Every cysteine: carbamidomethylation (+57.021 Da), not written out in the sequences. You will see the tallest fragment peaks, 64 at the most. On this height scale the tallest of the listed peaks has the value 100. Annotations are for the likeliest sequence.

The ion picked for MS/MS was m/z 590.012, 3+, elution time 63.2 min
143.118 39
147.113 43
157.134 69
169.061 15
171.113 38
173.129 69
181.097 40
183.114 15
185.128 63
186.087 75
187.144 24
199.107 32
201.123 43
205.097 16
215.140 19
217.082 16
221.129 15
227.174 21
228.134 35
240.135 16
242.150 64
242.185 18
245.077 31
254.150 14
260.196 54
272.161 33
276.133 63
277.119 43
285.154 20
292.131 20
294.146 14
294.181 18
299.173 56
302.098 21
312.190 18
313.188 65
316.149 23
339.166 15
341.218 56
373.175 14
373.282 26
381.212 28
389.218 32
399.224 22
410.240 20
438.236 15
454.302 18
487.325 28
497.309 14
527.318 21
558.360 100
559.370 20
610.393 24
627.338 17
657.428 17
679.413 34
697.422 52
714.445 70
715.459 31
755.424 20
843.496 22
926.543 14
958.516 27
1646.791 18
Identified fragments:
143.118 a2
147.113 y1
171.113 b2
187.144 y3++
228.134 int. GVA
242.185 y2-H2O
260.196 y2
285.154 int. VAN
294.181 int. PTL-H2O
299.173 int. ANL
302.098 int. DEG
312.190 int. PTL
316.149 int. SLD
341.218 int. NLL
373.282 y3
399.224 int. PTLS
487.325 y4
497.309 b5
558.360 y5
610.393 b6
627.338 int. PTLSLD
657.428 y6
679.413 b7-H2O
697.422 b7
714.445 y7
843.496 y8
958.516 y9
Peptide call: GLKPTLSLDEGVANLLK 99%
Mods: none
Share of listed intensity explained: 45%
Cleavages seen: 13 of 16
Protein: Diphosphomevalonate decarboxylase (MMYC01_208713, A0A175VSK8)
Residues: 347-363
Species: Madurella mycetomatis

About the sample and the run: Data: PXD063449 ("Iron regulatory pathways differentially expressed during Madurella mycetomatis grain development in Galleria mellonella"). organism=Madurella mycetomatis. The sample: strain: MM55; material: mycelia; treatment: iron limitation; time: 7 days; medium: iron-deplete yeast nitrogen base with glucose and glutamine, pH 6.5; extract: SDS lysate, FASP tryptic digest. Digestion was done with trypsin. Instrument: Q Exactive (fragmentation by HCD).